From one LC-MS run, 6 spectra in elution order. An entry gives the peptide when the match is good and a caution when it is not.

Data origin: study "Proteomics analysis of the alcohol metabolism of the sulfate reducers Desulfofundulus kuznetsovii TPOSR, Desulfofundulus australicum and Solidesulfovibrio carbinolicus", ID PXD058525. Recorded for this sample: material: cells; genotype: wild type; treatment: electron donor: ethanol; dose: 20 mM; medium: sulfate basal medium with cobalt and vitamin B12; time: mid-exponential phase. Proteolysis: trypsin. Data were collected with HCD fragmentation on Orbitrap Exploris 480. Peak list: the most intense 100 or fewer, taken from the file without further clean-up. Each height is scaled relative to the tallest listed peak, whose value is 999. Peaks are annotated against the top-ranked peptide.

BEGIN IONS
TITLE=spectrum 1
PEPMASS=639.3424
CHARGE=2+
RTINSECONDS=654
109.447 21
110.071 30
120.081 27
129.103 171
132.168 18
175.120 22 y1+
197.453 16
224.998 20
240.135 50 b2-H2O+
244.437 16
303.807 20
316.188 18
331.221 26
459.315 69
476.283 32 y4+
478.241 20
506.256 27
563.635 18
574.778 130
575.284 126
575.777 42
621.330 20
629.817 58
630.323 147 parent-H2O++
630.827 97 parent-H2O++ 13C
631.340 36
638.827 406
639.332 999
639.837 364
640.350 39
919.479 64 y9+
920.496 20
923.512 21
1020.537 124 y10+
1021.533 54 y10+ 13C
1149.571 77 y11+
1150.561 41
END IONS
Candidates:
1. KETGGTLDSTLR | 90%
PTMs: none; Theoretical neutral mass: 1276.6623 Da

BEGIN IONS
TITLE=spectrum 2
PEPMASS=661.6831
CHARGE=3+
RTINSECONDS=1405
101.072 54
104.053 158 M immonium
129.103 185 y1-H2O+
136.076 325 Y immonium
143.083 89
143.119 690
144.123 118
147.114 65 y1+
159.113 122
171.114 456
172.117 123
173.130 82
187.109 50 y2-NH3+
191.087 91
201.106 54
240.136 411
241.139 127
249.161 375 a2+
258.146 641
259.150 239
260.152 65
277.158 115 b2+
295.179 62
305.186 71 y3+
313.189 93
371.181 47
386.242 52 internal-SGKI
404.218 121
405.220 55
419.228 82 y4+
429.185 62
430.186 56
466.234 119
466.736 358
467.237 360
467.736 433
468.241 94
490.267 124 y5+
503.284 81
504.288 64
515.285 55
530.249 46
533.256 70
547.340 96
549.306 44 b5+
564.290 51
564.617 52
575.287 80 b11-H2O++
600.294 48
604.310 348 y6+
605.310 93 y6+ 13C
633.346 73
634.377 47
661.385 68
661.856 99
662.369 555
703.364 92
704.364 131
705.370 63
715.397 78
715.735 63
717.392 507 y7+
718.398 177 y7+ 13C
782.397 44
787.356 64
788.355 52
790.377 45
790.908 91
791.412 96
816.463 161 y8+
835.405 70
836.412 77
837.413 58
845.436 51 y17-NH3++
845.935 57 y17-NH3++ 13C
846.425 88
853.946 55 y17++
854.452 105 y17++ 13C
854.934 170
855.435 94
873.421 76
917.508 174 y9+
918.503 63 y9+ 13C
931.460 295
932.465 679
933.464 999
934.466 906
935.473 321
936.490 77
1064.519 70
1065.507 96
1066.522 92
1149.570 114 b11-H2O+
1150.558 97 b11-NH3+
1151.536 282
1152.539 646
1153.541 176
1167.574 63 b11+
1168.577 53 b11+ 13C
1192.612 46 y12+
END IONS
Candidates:
1. LYSGKIESGMTVLNANTGK | 99%
PTMs: none; Theoretical neutral mass: 1982.0143 Da
Probable second peptide in the scan: AVSMPMAEVAADK [z=2] - b2+ 171.114, b3+ 258.146, y4+ 404.218, y5+ 503.284, y7+ 703.364, y9+ 931.460

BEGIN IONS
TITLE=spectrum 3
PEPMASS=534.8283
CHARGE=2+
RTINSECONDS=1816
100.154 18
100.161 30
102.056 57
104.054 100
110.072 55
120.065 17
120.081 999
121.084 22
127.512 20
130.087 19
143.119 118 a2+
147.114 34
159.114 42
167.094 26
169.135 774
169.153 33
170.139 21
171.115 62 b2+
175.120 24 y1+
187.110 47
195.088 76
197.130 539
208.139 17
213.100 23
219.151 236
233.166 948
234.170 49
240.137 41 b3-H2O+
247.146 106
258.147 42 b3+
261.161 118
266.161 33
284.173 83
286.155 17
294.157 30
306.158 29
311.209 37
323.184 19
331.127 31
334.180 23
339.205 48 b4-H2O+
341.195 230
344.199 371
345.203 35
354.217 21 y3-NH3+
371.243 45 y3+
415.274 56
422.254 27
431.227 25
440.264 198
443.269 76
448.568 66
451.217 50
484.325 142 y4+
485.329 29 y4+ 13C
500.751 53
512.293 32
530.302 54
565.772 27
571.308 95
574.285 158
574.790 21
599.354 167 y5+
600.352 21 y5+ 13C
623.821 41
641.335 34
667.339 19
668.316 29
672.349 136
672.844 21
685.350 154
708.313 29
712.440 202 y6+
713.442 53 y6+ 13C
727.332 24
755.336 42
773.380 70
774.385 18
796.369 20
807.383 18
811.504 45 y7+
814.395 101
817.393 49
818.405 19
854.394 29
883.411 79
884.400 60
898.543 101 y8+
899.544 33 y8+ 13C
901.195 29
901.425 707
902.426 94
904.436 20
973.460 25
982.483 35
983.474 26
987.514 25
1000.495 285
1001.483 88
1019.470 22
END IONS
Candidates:
1. GLSVIDLPVR | 90%
PTMs: none; Theoretical neutral mass: 1067.6339 Da
Probable second peptide in the scan: FIPVFVSENMVGHK [z=3] - y1+ 147.114, b2+ 261.161, y2+ 284.173, y3+ 341.195, y4+ 440.264, y5+ 571.308, y6+ 685.350, y7+ 814.395, y8+ 901.425, y9+ 1000.495

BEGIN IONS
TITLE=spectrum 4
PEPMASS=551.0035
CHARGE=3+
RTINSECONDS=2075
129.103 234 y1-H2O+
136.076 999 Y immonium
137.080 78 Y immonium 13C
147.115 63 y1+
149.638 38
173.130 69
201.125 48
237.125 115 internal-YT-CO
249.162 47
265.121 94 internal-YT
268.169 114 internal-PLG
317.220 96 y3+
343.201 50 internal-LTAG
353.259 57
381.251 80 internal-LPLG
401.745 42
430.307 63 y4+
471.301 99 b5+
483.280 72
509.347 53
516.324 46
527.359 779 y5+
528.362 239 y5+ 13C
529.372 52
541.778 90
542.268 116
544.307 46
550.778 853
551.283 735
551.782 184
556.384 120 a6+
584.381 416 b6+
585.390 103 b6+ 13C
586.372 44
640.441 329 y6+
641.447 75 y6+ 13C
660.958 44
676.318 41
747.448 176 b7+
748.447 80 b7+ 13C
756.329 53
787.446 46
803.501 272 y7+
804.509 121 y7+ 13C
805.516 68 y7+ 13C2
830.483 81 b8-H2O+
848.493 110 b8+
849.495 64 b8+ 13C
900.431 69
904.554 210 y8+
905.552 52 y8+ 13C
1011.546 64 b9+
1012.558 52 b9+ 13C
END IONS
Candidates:
1. KLTAGIYTYLPLGLK | 99%
PTMs: none; Theoretical neutral mass: 1649.9756 Da

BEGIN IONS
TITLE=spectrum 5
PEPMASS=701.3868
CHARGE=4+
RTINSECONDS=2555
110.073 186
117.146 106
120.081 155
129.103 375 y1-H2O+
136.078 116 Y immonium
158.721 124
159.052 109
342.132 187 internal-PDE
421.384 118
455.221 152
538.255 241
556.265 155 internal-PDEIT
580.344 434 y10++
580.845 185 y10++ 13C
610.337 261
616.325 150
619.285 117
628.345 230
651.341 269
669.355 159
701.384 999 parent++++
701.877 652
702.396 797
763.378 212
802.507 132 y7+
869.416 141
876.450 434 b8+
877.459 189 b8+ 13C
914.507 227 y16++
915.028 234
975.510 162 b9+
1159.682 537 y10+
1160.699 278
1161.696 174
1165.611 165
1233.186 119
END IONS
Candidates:
1. GYIDKGELVPDEITIPM(ox)ILETLKAK | 60%

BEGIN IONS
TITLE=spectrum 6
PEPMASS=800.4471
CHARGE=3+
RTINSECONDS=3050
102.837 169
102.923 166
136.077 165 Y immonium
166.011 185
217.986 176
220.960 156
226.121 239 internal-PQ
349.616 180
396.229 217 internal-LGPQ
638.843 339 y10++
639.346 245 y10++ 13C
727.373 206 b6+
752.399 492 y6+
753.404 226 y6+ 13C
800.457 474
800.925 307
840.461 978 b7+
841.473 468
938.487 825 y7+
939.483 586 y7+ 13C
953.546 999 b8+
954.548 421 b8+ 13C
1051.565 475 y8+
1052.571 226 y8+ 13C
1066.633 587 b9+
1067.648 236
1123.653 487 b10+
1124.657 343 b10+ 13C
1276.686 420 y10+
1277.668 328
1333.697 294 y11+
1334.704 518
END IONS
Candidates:
1. NRVEDLLILGPQLWTEALYR | 90%
PTMs: none; Theoretical neutral mass: 2398.3009 Da